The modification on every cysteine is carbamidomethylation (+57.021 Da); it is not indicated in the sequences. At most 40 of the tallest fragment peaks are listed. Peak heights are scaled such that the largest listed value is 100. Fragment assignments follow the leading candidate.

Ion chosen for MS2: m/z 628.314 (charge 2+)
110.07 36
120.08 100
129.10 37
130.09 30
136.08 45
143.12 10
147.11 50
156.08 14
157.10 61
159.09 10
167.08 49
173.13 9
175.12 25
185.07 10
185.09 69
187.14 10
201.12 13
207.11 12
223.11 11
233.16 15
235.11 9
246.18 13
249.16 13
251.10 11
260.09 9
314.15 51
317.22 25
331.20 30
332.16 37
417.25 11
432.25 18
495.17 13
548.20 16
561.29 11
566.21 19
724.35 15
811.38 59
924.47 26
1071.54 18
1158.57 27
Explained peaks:
120.08 → F immonium
129.10 → y_1-H2O
130.09 → y_1-NH3
136.08 → Y immonium
147.11 → y_1
157.10 → a_2
167.08 → b_2-H2O
173.13 → int(IS-CO)
185.09 → b_2
201.12 → int(IS)
207.11 → int(SF-CO)
223.11 → int(SY-CO)
235.11 → int(SF)
246.18 → y_2
251.10 → int(SY)
314.15 → b_3-H2O
317.22 → y_3
332.16 → b_3
432.25 → y_4
495.17 → int(SYED)
561.29 → y_5
724.35 → y_6
811.38 → y_7
924.47 → y_8
1071.54 → y_9
1158.57 → y_10
Likeliest peptide: PSFISYEDAVK
P(correct): 99%
Bonds covered: 10 of 10

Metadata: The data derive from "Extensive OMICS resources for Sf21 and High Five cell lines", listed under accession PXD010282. Species in the dataset: Spodoptera frugiperda and Trichoplusia ni. Sample details: strain: Sf21; material: cells; extract: tryptic peptides, high pH reversed-phase prefractionated; method: MaxQuant Andromeda peak list, HCD FTMS. Protease used: trypsin. Note that fragments of known charge are reported as if singly charged.